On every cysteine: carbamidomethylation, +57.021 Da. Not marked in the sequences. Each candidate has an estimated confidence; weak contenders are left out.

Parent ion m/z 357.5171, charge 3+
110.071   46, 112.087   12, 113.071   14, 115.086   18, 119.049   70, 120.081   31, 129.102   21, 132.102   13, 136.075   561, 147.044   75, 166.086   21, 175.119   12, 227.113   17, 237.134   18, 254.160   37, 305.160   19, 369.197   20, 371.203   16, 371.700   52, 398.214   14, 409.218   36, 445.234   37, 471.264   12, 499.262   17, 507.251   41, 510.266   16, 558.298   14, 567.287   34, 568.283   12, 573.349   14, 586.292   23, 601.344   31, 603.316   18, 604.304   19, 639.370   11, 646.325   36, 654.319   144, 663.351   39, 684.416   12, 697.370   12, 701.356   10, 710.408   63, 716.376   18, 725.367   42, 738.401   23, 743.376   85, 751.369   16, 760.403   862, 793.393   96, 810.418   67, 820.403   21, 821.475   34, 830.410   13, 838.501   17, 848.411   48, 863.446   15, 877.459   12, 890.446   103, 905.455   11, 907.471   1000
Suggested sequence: YPRSGTSRF
P(correct): 0.99
Alternative assignments: none
Molecular formula: C47H71N15O14; Monoisotopic mass: 1069.5305 Da; Intensity explained: 54%; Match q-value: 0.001; Neutral mass: 1069.529 Da; Order taken from the database: S7-R8
Assigned peaks: 112.087 -> immonium R-NH3, 120.081 -> immonium F, 136.075 -> immonium Y, 166.086 -> y1+, 254.160 -> internal PR, 305.160 -> y2-NH3+, 398.214 -> internal PRSG, 409.218 -> y3+, 445.234 -> y8-H2O++, 499.262 -> internal PRSGT, 510.266 -> y4+, 567.287 -> y5+, 586.292 -> internal PRSGTS, 654.319 -> y6+, 793.393 -> y7-NH3+, 810.418 -> y7+, 877.459 -> a8+, 890.446 -> y8-NH3+, 905.455 -> b8+, 907.471 -> y8+

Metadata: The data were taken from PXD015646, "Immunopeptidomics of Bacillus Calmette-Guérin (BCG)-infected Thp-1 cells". PMA-differentiated THP-1 cells infected with BCG-GFP; lysis, immunoprecipitation with W6/32 (HLA class I), acid elution, RP-HPLC cleanup into two pooled fractions (odd/even); nanoLC-MS/MS on Orbitrap Fusion Lumos, HCD, searched with no enzyme specificity. No protease was used to prepare these peptides. The measurements were made on Orbitrap Fusion Lumos.